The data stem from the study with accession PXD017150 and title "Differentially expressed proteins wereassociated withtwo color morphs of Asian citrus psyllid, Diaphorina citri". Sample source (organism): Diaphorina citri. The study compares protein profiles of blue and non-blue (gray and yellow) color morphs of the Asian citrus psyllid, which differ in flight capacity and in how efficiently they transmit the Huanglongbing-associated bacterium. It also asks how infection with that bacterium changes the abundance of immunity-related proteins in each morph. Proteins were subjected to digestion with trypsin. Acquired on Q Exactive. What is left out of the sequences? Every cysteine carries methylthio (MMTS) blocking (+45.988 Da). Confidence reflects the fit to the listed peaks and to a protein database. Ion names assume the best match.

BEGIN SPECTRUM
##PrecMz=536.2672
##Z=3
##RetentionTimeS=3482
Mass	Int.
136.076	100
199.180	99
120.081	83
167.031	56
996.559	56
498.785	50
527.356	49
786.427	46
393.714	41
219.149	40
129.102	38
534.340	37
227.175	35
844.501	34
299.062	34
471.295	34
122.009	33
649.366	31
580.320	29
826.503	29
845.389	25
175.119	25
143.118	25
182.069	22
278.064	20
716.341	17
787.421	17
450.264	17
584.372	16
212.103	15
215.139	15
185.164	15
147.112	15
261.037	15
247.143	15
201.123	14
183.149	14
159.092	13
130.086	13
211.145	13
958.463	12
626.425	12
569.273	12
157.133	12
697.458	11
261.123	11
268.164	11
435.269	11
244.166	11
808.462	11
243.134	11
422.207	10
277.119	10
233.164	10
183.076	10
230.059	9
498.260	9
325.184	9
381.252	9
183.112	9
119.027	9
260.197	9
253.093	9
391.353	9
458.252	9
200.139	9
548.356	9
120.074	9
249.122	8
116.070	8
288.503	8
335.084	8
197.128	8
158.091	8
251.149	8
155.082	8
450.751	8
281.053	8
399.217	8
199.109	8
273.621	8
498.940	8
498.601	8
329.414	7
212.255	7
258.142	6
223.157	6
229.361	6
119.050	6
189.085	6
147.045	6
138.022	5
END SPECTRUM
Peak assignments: 120.081 imm F; 122.009 a1; 136.076 imm Y; 158.091 y1-NH3; 175.119 y1; 261.037 b2-NH3; 278.064 b2; 325.184 y5^2; 335.084 b3; 393.714 y6^2; 435.269 y3; 450.264 y7^2; 498.785 y8^2; 534.340 y4; 580.320 y9^2; 649.366 y5; 786.427 y6; 996.559 y8
Suggested sequence: CQGIYPLHDVFIR, probability 0.99
Modified residues: only the fixed ones | Chemical formula: C73H111N19O18S2 | Calculated monoisotopic mass: 1605.7796 Da | Intensity explained: 35% | Bond coverage: 10 of 12 | From protein: Ribosomal protein S3a-like protein (Q0PWV9) | Protein positions: 24-36 | Protein's organism: Diaphorina citri | Stretches of unproven order: C1-Q2, F11-I12